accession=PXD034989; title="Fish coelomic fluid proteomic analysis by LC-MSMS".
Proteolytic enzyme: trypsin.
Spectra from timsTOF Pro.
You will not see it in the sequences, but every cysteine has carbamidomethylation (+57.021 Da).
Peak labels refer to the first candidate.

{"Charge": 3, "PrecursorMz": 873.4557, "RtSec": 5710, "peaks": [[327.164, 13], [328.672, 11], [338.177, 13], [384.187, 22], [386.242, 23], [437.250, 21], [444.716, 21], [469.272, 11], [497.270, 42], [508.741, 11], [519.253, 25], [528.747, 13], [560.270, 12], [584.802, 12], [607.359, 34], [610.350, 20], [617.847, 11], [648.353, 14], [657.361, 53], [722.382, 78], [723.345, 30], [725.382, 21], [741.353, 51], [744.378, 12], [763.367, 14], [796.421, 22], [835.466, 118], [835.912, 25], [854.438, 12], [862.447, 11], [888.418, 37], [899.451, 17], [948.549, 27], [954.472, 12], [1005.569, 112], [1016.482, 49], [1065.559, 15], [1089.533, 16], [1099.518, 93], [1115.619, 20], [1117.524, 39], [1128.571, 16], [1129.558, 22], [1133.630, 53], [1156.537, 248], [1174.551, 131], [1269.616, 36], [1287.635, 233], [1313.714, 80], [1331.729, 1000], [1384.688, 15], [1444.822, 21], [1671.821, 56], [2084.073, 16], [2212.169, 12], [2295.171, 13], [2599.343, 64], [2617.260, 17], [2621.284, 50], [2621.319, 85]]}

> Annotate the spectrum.
437.250 [y3], 607.359 [y5], 722.382 [y6], 835.466 [y7], 948.549 [y8], 1005.569 [y9], 1133.630 [y10], 617.847 [y11++], 1331.729 [y12], 1444.822 [y13], 741.353 [b8], 888.418 [b9], 1016.482 [b10], 1117.524 [b11], 1174.551 [b12], 1287.635 [b13], 1384.688 [b14], 1313.714 [y12-H2O], 657.361 [y12-H2O++], 2212.169 [y21-H2O], 723.345 [b8-H2O], 1099.518 [b11-H2O], 1156.537 [b12-H2O], 1269.616 [b13-H2O], 1089.533 [a11], 327.164 [internal PTQ], 384.187 [internal PTQG], 497.270 [internal PTQGL]

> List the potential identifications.
1) SPFGPPSAFQTGIPTQGLLDAVVYR (confidence 98%)